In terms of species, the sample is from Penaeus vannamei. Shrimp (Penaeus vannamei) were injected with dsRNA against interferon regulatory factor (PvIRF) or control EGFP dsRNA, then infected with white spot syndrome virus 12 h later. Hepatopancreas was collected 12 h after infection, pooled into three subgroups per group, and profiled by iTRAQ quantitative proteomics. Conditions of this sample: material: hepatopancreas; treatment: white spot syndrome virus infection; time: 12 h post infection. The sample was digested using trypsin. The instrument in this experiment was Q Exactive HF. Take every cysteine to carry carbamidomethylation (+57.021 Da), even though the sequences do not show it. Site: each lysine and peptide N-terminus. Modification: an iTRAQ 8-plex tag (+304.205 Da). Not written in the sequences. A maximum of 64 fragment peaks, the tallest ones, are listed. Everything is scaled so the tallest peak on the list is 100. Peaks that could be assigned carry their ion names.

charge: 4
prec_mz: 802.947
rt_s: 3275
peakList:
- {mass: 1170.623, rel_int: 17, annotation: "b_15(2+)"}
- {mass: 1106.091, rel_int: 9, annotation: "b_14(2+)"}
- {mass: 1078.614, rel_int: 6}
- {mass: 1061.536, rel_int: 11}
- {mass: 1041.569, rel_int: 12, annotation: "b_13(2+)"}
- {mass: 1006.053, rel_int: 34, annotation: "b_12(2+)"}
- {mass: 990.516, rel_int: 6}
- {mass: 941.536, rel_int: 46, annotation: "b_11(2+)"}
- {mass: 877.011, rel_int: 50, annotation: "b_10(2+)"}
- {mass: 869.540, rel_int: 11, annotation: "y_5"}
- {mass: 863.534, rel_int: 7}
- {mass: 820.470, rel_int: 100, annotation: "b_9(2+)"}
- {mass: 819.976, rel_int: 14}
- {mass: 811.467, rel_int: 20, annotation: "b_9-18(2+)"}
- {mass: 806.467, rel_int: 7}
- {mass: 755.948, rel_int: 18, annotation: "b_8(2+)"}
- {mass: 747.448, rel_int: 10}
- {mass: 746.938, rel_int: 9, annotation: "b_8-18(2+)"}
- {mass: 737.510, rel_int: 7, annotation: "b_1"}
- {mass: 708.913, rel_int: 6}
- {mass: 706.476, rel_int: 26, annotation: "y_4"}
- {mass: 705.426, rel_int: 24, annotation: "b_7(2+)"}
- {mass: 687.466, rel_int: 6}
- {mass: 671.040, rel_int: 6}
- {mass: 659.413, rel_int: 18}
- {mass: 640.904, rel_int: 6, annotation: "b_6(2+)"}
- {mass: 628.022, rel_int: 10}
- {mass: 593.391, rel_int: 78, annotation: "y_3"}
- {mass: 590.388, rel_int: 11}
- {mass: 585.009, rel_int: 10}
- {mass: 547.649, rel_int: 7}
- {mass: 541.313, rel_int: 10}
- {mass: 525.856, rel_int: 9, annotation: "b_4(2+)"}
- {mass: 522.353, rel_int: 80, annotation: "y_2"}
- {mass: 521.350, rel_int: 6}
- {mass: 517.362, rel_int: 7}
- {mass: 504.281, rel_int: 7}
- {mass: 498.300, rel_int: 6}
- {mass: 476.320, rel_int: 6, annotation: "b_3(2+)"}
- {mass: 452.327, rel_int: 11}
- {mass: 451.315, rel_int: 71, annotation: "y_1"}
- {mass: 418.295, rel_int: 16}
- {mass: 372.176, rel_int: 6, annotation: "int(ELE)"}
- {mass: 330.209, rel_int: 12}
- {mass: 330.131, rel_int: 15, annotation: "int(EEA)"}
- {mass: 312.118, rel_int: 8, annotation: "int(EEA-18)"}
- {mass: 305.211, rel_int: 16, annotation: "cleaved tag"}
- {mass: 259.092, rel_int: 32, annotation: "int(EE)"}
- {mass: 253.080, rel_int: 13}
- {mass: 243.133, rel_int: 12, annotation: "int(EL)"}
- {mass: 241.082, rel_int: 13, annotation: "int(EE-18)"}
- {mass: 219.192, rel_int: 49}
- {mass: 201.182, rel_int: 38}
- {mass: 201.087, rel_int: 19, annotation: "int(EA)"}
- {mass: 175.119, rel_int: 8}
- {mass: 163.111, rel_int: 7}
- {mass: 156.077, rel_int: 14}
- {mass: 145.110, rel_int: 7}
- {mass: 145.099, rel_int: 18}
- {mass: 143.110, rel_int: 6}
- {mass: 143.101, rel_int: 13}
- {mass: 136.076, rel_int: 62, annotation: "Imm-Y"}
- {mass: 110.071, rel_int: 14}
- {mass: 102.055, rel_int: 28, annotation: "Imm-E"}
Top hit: KTLVETETELEEAEEYLAAK
Reliability: 0.99
Mods: only the fixed ones | Elemental formula: C121[13C]21H234N31[15N]3O48 | Monoisotopic mass: 3207.7530 Da | Protein: Tubulin-specific chaperone A (C7M84_002316, A0A3R7PPY4) | Location: 79-98 | Taxon: Penaeus vannamei | Neutral mass: 3207.759 Da | Order taken from the database: T2-L3, E5-T6